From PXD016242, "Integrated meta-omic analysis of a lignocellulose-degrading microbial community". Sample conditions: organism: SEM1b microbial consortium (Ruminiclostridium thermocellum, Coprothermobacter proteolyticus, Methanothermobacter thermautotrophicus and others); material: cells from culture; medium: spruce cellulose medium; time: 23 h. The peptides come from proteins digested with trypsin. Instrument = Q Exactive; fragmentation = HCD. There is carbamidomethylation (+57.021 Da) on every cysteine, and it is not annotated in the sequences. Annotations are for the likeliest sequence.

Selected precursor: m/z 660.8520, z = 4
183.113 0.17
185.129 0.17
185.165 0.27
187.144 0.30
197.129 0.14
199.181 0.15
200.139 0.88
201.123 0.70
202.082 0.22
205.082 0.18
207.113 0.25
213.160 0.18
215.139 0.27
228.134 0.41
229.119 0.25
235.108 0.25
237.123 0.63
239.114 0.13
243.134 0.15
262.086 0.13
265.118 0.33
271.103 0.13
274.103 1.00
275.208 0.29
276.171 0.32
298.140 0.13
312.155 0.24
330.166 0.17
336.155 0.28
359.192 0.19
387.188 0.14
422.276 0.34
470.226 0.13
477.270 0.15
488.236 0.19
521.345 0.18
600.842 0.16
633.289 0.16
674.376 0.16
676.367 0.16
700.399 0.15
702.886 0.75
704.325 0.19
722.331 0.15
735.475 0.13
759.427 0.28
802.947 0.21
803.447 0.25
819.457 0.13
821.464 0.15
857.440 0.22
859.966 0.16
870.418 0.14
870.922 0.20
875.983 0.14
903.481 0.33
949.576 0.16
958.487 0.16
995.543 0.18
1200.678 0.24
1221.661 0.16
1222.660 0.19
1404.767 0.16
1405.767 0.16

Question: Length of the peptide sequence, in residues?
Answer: A total of 25 residues.

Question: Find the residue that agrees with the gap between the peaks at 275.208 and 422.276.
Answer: gap=147.068; residue=phenylalanine (F); residue mass=147.068

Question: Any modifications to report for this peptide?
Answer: Yes, the following: deamidation on N18.

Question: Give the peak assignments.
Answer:
  275.208 y2
  422.276 y3
  521.345 y4
  735.475 y6
  949.576 y8
  1200.678 y11
  600.842 y11++
  674.376 y12++
  1404.767 y13
  702.886 y13++
  759.427 y14++
  802.947 y15++
  859.966 y16++
  903.481 y17++
  995.543 y19++
  274.103 b3
  387.188 b4
  488.236 b5
  722.331 b7
  470.226 b5-H2O
  633.289 b6-H2O
  704.325 b7-H2O
  359.192 a4
  312.155 DIT-H2O internal
  330.166 DIT internal
  336.155 TYA internal
  803.447 y15++ 13C
  1405.767 y13 13C

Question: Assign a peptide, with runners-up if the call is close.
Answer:
#1 SADITYALSNSLGFGGHN(deam)VTIVFKK, 0.95

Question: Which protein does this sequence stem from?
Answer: 3-oxoacyl-[acyl-carrier-protein] synthase 2 (Cthe_0932, A3DDY7, Acetivibrio thermocellus), residues 385 to 409.

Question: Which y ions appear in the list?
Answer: y2, y3, y4, y6, y8, y11, y12, y13, y14, y15, y16, y17 and y19.

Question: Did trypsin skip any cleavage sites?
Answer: After K24; 1 in total.

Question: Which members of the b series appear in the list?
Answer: b3, b4, b5 and b7.